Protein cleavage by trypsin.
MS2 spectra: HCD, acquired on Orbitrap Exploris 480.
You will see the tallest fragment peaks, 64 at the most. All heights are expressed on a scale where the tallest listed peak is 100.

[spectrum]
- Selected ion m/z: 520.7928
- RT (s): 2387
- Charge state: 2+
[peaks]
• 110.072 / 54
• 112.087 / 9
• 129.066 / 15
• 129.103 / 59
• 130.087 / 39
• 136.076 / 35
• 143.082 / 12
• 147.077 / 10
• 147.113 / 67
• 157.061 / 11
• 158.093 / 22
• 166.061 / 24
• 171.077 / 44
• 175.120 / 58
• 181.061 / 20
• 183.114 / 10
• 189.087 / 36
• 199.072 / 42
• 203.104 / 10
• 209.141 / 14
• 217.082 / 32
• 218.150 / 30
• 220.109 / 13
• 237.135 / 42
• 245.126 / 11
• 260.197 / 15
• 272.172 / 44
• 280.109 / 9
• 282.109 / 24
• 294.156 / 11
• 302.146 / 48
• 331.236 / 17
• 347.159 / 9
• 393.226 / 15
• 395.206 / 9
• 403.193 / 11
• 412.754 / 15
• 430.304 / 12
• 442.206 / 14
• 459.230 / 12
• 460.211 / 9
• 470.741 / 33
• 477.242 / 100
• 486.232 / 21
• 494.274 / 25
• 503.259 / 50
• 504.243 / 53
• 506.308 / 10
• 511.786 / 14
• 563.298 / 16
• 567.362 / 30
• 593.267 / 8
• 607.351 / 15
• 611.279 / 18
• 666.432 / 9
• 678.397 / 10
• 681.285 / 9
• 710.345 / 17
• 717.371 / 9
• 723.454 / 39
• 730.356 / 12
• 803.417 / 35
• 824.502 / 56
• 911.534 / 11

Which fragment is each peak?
[(147.113, "y(1) +K"), (218.150, "y(2) +A"), (331.236, "y(3) +I"), (430.304, "y(4) +V"), (567.362, "y(5) +H"), (666.432, "y(6) +V"), (723.454, "y(7) +G"), (824.502, "y(8) +T"), (412.754, "y(8)++"), (911.534, "y(9) +S"), (217.082, "b(2) +[Acetyl]-SS"), (611.279, "b(6)"), (710.345, "b(7) +V"), (129.103, "y(1)-H2O"), (130.087, "y(1)-NH3"), (199.072, "b(2)-H2O"), (593.267, "b(6)-H2O"), (189.087, "a(2)"), (511.786, "precursor-H2O++"), (294.156, "internal GVH"), (393.226, "internal GVHV"), (395.206, "internal TGVH"), (110.072, "immonium H")]

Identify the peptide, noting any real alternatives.
1) [Acetyl]-SSTGVHVIAK: 85%

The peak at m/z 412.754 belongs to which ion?
The ion observed at m/z 412.754 is y(8)++. It represents the last 8 residues (TGVHVIAK), charge 2+.

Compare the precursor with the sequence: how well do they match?
Theoretical m/z = 520.7904, thus error = +4.6 ppm.

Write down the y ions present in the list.
y1, y2, y3, y4, y5, y6, y7, y8 and y9.

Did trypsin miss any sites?
It has none.